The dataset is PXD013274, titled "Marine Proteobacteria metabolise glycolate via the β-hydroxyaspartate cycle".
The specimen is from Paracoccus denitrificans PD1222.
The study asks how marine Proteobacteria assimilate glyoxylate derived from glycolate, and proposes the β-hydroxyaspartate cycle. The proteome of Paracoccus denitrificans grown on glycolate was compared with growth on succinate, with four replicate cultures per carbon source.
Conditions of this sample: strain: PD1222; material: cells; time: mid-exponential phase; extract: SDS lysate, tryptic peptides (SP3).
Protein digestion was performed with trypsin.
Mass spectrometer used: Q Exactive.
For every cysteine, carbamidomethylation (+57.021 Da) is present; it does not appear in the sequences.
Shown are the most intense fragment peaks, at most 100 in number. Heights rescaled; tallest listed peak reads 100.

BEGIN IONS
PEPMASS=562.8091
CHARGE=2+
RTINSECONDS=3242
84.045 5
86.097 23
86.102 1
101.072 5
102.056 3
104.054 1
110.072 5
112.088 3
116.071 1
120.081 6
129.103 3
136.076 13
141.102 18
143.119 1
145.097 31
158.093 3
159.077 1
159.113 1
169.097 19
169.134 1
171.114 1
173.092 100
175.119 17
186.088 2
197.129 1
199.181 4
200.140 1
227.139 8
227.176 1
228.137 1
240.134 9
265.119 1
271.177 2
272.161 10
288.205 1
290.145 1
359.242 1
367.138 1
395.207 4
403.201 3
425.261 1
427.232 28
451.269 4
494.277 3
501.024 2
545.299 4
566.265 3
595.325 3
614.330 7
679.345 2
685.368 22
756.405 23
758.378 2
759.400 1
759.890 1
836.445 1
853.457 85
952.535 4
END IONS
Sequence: TAVPAAYYIR
Match confidence: leaning
Lower-ranked matches: TAVPAAYYLR (doubtful)
The sequence fits with Ile and with Leu.
Observed mass: 1123.604 Da
Peak assignments (top candidate):
  86.10 Imm-L/I
  112.09 Imm-R-NH3
  136.08 Imm-Y
  141.10 int(PA-CO)
  143.12 int(AV-CO)
  145.10 a2+
  158.09 y1-NH3+
  169.10 int(PA)
  169.13 int(VP-CO)
  171.11 int(AV)
  173.09 b2+
  175.12 y1+
  197.13 int(VP)
  240.13 int(PAA)
  271.18 y2-NH3+
  272.16 b3+
  288.21 y2+
  403.20 int(PAAY)
  427.23 y7++
  451.27 y3+
  566.27 int(PAAYY)
  614.33 y4+
  679.35 int(PAAYYI)
  685.37 y5+
  756.41 y6+
  853.46 y7+
  952.54 y8+
Probably co-isolated: DNHFLNGQYTVYGR, charge 3, m/z 561.93; its peaks: b3+ 367.14, y3+ 395.21, y4+ 494.28, y5+ 595.33